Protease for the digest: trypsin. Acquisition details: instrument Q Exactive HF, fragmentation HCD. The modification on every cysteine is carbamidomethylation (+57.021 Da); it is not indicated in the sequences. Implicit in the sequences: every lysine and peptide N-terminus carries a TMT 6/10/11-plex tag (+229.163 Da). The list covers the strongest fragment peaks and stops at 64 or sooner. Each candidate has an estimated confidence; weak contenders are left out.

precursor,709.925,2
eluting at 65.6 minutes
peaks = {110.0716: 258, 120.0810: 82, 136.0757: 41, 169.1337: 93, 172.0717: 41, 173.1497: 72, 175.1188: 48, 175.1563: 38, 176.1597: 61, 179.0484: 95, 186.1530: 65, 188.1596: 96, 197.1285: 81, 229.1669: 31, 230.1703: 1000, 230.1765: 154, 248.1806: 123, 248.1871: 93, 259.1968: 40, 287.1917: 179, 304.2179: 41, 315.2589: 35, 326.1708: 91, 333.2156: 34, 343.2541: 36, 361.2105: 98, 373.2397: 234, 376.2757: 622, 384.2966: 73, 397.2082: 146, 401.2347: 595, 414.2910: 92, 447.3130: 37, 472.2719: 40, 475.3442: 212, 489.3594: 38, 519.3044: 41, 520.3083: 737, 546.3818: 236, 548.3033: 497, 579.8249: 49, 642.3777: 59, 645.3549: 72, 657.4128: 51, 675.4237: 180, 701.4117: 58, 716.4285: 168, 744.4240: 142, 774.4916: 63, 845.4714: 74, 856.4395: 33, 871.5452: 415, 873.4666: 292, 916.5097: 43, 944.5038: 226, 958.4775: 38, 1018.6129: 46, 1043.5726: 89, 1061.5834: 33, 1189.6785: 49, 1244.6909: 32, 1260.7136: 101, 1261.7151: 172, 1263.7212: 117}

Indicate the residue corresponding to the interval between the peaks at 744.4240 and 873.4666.
Observed difference: 129.0426. Matching residue: glutamate (E). Residue mass: 129.0426.

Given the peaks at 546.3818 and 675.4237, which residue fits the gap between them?
Delta = 129.0419; match: glutamate (E) (residue mass 129.0426).

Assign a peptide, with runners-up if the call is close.
- GNFPVEAVK	99%

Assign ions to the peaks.
y(1) (376.2757) | y(2) (475.3442) | y(3) (546.3818) | y(4) (675.4237) | y(5) (774.4916) | y(6) (871.5452) | y(7) (1018.6129) | b(1) (287.1917) | b(2) (401.2347) | b(3) (548.3033) | b(4) (645.3549) | b(5) (744.4240) | b(6) (873.4666) | b(7) (944.5038) | b(8) (1043.5726) | y(4)-H2O (657.4128) | b(6)-NH3 (856.4395) | a(1) (259.1968) | a(2) (373.2397) | a(3) (520.3083) | a(5) (716.4285) | a(6) (845.4714) | a(7) (916.5097) | parent-NH3(2+) (701.4117) | internal-PV-CO (169.1337) | internal-PV (197.1285) | internal-PVE (326.1708) | internal-PVEA (397.2082) | F immonium (120.0810) | cleaved tag (230.1703)

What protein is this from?
Pyruvate kinase PKLR (PKLR, P30613), residues 411 to 419.

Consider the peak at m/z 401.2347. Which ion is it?
m/z 401.2347 represents b(2), namely the first 2 residues (GN), charge 1+.